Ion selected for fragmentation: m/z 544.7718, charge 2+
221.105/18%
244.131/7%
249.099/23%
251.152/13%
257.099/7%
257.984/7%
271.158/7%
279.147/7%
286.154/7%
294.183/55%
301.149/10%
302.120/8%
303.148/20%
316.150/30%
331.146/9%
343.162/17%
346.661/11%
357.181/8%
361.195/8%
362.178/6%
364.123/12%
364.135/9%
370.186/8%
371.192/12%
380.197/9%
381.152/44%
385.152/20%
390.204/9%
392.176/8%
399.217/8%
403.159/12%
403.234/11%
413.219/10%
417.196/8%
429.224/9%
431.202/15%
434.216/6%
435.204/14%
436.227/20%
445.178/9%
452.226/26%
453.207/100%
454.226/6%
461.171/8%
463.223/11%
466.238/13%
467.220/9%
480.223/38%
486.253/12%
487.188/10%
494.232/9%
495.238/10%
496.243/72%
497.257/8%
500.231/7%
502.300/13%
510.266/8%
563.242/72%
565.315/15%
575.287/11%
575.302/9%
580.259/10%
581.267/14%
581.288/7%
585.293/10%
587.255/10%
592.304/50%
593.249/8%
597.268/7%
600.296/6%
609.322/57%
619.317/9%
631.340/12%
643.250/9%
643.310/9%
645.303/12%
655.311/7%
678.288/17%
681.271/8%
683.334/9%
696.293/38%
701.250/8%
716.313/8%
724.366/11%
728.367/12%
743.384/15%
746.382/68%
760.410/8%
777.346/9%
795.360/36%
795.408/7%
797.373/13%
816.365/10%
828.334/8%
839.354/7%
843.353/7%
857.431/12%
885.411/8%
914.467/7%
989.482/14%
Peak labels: 294.183: y2, 316.150: internal LSD, 343.162: b3, 381.152: internal DQH, 392.176: y3-NH3, 452.226: a4, 453.207: internal HLSD, 466.238: internal QHLS, 480.223: b4, 494.232: internal DQHL, 495.238: y8 2+, 496.243: y4, 575.287: b5-H2O, 592.304: y5-NH3, 609.322: y5, 728.367: y6-H2O, 746.382: y6, 777.346: b7-H2O, 795.360: b7, 857.431: y7-NH3, 989.482: y8
Best match: VDQHLSDFK [99%]
Molecular formula: C48H73N13O16
Calculated mass: 1087.5298 Da
Intensity explained: 44%
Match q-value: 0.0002
Protein match: Apolipoprotein A-I-like (LOC116042665, A0A8D0A1Z6)
Observed mass: 1087.529 Da

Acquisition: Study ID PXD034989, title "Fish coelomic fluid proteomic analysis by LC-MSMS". Protease for the digest: trypsin. Acquisition instrument: timsTOF Pro.